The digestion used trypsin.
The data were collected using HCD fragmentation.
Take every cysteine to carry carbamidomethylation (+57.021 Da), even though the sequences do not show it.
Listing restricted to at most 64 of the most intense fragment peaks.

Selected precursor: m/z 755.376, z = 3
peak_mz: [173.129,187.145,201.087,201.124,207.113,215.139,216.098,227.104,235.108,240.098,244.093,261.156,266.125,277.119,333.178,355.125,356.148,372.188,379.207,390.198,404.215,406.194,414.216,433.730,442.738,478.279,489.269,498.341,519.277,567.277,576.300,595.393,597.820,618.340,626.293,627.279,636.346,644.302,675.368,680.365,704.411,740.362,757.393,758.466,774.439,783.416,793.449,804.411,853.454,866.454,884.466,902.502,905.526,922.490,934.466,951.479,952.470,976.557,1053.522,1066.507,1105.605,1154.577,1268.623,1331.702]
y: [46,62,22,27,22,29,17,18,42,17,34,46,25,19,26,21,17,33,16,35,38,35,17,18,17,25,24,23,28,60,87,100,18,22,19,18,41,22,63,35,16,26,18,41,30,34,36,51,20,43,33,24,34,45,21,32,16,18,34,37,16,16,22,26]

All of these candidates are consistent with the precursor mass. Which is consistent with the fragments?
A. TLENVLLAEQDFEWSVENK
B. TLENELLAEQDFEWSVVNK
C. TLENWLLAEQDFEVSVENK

Final answer: C, TLENWLLAEQDFEVSVENK. The b and y ions that match come to 5 for A, 4 for B and 11 for C.

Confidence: 0.99
Identified fragments:
mz,ion
576.300,y5
675.368,y6
187.145,a2
804.411,y7
261.156,y2
1066.507,y9
390.198,y3
1053.522,b9-NH3
372.188,y3-H2O
951.479,y8
215.139,b2
740.362,b6-NH3
489.269,y4
644.302,b5
853.454,b7-NH3
626.293,b5-H2O
757.393,b6
627.279,b5-NH3
414.216,int(NWL)